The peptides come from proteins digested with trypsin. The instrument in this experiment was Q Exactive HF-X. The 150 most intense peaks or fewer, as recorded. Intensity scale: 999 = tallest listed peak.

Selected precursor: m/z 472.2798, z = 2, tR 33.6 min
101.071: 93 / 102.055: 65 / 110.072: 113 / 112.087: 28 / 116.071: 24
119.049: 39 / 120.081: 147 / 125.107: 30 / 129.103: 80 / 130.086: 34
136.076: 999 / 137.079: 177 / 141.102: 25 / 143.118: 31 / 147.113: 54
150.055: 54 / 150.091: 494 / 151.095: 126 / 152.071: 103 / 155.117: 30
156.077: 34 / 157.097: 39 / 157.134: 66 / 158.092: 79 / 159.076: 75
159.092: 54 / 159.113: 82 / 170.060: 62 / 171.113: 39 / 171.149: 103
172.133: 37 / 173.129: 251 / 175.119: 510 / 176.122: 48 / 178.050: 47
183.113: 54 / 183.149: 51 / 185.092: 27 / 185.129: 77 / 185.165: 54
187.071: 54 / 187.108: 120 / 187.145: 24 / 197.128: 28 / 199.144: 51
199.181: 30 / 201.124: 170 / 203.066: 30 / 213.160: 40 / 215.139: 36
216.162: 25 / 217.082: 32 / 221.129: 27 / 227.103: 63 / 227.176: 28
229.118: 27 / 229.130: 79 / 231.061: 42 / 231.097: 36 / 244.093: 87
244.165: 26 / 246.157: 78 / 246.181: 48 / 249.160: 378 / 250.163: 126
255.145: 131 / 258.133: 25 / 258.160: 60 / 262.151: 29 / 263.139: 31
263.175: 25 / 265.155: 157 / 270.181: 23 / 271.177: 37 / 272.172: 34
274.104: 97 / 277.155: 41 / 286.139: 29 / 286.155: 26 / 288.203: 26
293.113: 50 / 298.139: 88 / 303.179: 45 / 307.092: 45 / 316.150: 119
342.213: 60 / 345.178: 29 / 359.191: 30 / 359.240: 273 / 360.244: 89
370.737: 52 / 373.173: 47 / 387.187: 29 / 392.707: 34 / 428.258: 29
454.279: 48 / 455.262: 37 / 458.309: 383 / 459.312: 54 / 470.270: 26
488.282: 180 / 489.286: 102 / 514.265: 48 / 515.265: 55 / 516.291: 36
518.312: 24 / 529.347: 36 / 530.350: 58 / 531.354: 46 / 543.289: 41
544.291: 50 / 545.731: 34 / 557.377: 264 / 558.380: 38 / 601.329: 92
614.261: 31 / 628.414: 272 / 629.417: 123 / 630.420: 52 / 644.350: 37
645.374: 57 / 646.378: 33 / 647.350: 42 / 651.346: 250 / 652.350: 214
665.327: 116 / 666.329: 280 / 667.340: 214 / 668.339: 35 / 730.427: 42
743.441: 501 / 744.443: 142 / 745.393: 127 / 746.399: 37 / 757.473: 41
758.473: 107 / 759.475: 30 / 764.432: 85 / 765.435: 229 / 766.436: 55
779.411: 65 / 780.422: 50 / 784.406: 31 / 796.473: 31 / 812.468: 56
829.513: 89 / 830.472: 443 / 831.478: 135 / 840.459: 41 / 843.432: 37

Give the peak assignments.
175.119: y1 +R, 288.203: y2 +L, 359.240: y3 +A, 458.309: y4 +V, 557.377: y5 +V, 628.414: y6 +A, 743.441: y7 +D, 830.472: y8 +S, 201.124: b2 +LS, 316.150: b3 +D, 387.187: b4 +A, 158.092: y1-NH3, 271.177: y2-NH3, 342.213: y3-NH3, 812.468: y8-H2O, 183.113: b2-H2O, 298.139: b3-H2O, 173.129: a2, 359.191: a4, 270.181: internal-AVV, 274.104: internal-SDA, 286.139: internal-DAV, 373.173: internal-SDAV, 112.087: Imm-R-NH3, 176.122: y1 isotope, 360.244: y3 isotope, 459.312: y4 isotope, 558.380: y5 isotope, 629.417: y6 isotope, 630.420: y6 2nd isotope, 744.443: y7 isotope, 831.478: y8 isotope

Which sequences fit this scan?
LSDAVVALR, probability 90%

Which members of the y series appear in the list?
y1, y2, y3, y4, y5, y6, y7 and y8.

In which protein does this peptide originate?
Conserved protein (Rv3256c, O05899, Mycobacterium tuberculosis), residues 253 to 261.

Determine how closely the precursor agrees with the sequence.
m/z (calc) = 472.2822; error = -5.1 ppm.